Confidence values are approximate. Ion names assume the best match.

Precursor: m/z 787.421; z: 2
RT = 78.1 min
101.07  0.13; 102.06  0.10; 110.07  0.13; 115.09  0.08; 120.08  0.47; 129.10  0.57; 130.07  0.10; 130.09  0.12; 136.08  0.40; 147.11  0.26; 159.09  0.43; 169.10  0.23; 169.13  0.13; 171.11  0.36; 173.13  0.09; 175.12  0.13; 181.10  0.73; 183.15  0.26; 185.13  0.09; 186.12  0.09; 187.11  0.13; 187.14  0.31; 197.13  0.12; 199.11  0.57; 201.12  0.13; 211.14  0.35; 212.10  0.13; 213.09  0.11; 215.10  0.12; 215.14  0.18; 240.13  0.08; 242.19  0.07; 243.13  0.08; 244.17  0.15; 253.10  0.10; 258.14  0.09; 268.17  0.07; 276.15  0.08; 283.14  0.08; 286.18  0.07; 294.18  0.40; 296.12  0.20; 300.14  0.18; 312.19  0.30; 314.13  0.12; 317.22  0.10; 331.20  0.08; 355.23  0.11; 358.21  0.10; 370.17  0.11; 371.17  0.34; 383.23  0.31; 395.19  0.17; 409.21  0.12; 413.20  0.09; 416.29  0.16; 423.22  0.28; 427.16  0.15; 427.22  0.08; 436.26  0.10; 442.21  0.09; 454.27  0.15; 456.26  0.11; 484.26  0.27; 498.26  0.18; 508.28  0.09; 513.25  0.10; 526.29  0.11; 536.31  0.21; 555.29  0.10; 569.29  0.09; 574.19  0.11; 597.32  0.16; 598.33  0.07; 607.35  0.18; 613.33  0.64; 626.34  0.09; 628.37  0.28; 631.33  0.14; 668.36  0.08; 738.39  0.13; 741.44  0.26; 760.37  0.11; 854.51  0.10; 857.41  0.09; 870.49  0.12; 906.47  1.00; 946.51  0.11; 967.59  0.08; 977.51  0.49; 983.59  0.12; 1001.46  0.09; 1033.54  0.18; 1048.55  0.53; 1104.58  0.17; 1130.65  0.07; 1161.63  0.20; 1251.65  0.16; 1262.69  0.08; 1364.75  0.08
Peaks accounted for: {"102.06": "imm(E)", "120.08": "imm(F)", "129.10": "y1-H2O+", "130.09": "y1-NH3+", "147.11": "y1+", "187.11": "a2+", "215.10": "b2+", "240.13": "internal AAP", "258.14": "y2-H2O+", "268.17": "internal TLA-H2O", "276.15": "y2+", "286.18": "internal TLA", "294.18": "internal PTL-H2O", "296.12": "internal DPT-H2O", "300.14": "internal PAM", "312.19": "internal PTL", "314.13": "internal DPT", "371.17": "internal APAM", "383.23": "internal PTLA", "395.19": "b4-H2O+", "413.20": "b4+", "423.22": "y3+", "427.22": "internal DPTL", "454.27": "internal PTLAA", "484.26": "internal PAMAL", "508.28": "b5-H2O+", "526.29": "b5+", "536.31": "y4+", "597.32": "b6+", "607.35": "y5+", "631.33": "internal PAMALF", "668.36": "b7+", "738.39": "y6+", "906.47": "y8+", "977.51": "y9+", "1048.55": "y10+", "1161.63": "y11+", "1262.69": "y12+"}
Proposed peptides:
1. VDPTLAAPAMALFEK: high
Modifications: none; Chemical formula: C72H116N16O21S; Calculated monoisotopic mass: 1572.8222 Da; Cleavages seen: 12 of 14; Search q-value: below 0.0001; Species: Drosophila melanogaster; Measured neutral mass: 1572.827 Da; Order not shown by the fragments: V1-D2, P8-A9

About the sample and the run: This one is from Drosophila melanogaster. enzyme=trypsin. Fragmentation was carried out by HCD, with Q Exactive as the instrument.